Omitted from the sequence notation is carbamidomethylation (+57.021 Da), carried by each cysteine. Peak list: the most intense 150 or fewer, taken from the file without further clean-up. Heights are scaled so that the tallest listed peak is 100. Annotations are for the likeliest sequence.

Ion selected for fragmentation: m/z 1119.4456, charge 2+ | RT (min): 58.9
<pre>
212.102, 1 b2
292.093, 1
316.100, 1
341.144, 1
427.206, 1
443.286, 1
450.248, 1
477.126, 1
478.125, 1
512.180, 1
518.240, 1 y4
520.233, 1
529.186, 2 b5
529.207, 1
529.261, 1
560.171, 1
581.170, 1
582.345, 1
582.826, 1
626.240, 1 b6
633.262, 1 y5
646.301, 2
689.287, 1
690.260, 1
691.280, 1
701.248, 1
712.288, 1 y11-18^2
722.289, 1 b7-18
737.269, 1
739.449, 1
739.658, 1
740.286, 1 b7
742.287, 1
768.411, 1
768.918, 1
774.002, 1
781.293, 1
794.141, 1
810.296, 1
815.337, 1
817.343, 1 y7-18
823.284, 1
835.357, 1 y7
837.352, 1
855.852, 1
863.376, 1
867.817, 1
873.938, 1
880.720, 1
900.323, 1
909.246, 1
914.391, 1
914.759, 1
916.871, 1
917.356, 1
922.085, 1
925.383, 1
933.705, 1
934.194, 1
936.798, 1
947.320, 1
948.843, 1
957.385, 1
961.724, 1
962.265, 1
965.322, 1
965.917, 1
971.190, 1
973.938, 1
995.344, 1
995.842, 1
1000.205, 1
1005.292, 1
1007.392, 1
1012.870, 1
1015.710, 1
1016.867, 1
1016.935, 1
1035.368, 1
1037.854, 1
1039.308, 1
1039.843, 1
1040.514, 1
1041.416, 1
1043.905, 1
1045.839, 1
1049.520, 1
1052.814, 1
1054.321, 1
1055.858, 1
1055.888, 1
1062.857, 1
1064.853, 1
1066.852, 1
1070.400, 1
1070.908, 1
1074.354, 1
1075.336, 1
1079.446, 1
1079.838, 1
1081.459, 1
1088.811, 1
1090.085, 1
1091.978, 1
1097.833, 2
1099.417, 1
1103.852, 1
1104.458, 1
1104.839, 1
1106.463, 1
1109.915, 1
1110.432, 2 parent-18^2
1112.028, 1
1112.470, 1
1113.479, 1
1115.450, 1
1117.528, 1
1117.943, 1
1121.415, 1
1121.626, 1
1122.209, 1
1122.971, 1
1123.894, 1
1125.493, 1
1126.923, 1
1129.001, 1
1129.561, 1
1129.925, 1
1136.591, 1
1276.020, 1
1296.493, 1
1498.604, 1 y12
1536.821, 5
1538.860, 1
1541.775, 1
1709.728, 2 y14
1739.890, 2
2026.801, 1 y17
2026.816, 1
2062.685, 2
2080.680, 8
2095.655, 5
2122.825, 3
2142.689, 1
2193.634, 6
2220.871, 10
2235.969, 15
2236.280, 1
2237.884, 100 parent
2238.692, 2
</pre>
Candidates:
1) NPDSDPNGPWCYTTDPDMR - 0.60

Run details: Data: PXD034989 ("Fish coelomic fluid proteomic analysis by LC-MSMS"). Cleavage enzyme: trypsin. Which instrument? timsTOF Pro.